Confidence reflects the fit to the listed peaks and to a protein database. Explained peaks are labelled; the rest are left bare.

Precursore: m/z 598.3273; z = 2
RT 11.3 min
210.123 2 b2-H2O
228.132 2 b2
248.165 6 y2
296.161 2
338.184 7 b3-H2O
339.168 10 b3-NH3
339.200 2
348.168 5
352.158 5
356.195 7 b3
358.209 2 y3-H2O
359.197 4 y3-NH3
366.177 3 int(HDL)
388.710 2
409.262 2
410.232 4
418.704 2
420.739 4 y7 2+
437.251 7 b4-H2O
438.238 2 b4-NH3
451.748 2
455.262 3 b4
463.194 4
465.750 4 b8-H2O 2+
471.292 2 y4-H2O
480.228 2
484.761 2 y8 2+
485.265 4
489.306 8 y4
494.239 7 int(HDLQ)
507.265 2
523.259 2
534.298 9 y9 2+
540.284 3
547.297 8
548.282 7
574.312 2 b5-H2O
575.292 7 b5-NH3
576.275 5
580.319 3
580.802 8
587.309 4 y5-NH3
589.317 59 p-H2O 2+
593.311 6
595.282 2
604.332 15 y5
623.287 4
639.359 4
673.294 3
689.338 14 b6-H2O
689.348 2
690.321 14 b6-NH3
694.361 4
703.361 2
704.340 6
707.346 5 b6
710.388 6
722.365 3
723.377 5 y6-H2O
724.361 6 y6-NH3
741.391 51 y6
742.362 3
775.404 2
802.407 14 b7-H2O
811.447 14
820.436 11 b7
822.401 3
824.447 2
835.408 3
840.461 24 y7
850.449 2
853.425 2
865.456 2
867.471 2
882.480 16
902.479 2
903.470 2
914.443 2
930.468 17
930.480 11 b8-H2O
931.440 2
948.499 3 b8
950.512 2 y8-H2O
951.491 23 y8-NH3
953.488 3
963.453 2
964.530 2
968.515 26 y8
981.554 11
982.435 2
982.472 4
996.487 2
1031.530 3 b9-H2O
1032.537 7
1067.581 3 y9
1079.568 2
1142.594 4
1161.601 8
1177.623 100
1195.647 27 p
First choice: QVQVHDLQTK
Estimated confidence: 0.99
Modifications: none
Share of listed intensity explained: 56%
Bonds covered: 8 of 9
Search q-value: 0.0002
Order not fixed by the main ion series: T9-K10

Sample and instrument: Organism: Adineta vaga. The sample: material: whole animal soluble protein extract. Digestion was done with trypsin. Spectrometer: timsTOF Pro.